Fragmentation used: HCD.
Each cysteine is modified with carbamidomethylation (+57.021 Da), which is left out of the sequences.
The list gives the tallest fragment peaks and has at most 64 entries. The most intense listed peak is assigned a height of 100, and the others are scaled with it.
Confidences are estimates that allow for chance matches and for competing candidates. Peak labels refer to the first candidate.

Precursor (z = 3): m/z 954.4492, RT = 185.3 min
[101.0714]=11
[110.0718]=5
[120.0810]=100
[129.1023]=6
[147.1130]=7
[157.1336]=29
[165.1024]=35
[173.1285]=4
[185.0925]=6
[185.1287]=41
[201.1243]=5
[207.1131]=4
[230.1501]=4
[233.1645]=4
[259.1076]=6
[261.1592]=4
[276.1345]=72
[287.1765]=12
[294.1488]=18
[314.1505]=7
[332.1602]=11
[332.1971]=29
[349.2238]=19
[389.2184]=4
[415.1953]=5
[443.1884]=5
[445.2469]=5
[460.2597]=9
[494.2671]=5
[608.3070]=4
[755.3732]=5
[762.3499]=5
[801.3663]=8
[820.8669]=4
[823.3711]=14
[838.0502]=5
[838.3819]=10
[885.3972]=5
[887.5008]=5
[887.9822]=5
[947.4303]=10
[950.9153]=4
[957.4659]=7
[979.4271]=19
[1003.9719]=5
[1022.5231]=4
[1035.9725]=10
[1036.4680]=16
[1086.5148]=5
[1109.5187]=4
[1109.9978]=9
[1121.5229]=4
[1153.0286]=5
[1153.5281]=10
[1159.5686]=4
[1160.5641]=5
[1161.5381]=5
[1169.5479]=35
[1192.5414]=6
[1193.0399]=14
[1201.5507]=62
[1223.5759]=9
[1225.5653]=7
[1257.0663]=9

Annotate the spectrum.
147.1130 → y1 +K
294.1488 → y2 +M(+15.99)
494.2671 → y4 +SI
608.3070 → y5 +N
755.3732 → y6 +F
957.4659 → y8 +TT
1086.5148 → y9 +E
1223.5759 → y10 +H
820.8669 → y14++
885.3972 → y15++ +E
950.9153 → y16++ +M
979.4271 → y17++ +G
1035.9725 → y18++ +L
1153.0286 → y20++ +SF
1201.5507 → y21++ +P
185.1287 → b2 +AL
332.1971 → b3 +F
460.2597 → b4 +Q
129.1023 → y1-H2O
230.1501 → y2-CH4SO
1022.5231 → y9-CH4SO
1159.5686 → y10-CH4SO
947.4303 → y17-CH4SO++
1003.9719 → y18-CH4SO++
1169.5479 → y21-CH4SO++
1192.5414 → y21-H2O++
1193.0399 → y21-NH3++
1257.0663 → y22-NH3++
157.1336 → a2
173.1285 → internal SI-CO
185.0925 → internal PS
201.1243 → internal SI
233.1645 → internal LF-CO
261.1592 → internal LF
276.1345 → internal FQ
314.1505 → internal PSF-H2O
332.1602 → internal PSF
389.2184 → internal LFQ
445.2469 → internal PSFL
101.0714 → imm(Q)
110.0718 → imm(H)
120.0810 → imm(F)
1036.4680 → y18++ isotope
1153.5281 → y20++ isotope
1160.5641 → y10-CH4SO isotope

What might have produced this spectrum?
ALFQPSFLGMESCGIHETTFNSIM(+15.99)K 99%

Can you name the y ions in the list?
y1, y2, y4, y5, y6, y8, y9, y10, y14, y15, y16, y17, y18, y20 and y21.